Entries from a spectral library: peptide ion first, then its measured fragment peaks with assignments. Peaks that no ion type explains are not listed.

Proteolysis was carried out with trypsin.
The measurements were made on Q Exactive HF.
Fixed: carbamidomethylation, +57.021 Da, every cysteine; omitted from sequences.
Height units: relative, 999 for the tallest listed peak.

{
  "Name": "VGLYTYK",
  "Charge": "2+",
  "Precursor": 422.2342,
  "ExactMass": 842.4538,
  "mz_array": [129.102,130.086,136.076,143.118,147.113,157.097,171.113,237.123,247.108,265.118,270.180,292.165,310.176,334.176,411.223,435.223,556.276,574.287,669.358,687.370,726.379,744.391],
  "intensity_array": [315,32,121,46,92,102,32,47,30,49,25,36,190,43,217,85,35,284,30,229,36,999],
  "ion": ["a2+","y1-NH3+","imm. Y","internal-GL-CO","y1+","b2+","internal-GL","internal-YT-CO","internal-YT-H2O","internal-YT","b3+","y2-H2O+","y2+","internal-GLY","y3+","internal-GLYT","y4-H2O+","y4+","y5-H2O+","y5+","y6-H2O+","y6+"]
}
Match confidence: 99%

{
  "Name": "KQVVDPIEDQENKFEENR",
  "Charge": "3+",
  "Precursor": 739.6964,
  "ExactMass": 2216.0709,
  "mz_array": [175.118,228.134,239.149,240.133,289.161,418.202,455.294,547.245,570.325,597.280,654.792,694.314,719.310,734.021,824.383,824.883,881.899,882.398,931.427,931.927,936.448,980.962,1035.985,1036.482,1044.991,1045.493,1437.620],
  "intensity_array": [73,77,184,154,160,124,113,144,237,144,83,359,99,283,855,999,312,378,185,379,78,388,105,221,117,269,107],
  "ion": ["y1+","internal-QV","b2-H2O+","b2-NH3+","y2+","y3+","b4+","y4+","b5+","y9++","y10++","y5+","y11++","precursor-NH3+++","y13++","y13++ isotope","y14++","y14++ isotope","y15++","y15++ isotope","y7+","y16++","y17-H2O++","y17-NH3++","y17++","y17++ isotope","y11+"]
}
Match confidence: 99%

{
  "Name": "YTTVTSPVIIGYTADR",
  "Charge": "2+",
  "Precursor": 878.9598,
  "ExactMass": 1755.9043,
  "mz_array": [136.076,173.128,175.119,201.123,237.123,247.107,265.117,284.160,302.170,348.154,366.165,447.222,682.313,795.397,908.482,1007.556,1104.602,1191.634,1292.682,1391.743,1492.798],
  "intensity_array": [189,76,97,54,66,76,78,81,72,376,63,101,253,181,129,61,999,502,658,94,105],
  "ion": ["imm. Y","internal-TV-CO","y1+","internal-TV","a2+","b2-H2O+","b2+","internal-SPV","internal-TTV","b3-H2O+","b3+","b4-H2O+","y6+","y7+","y8+","y9+","y10+","y11+","y12+","y13+","y14+"]
}
Match confidence: 99%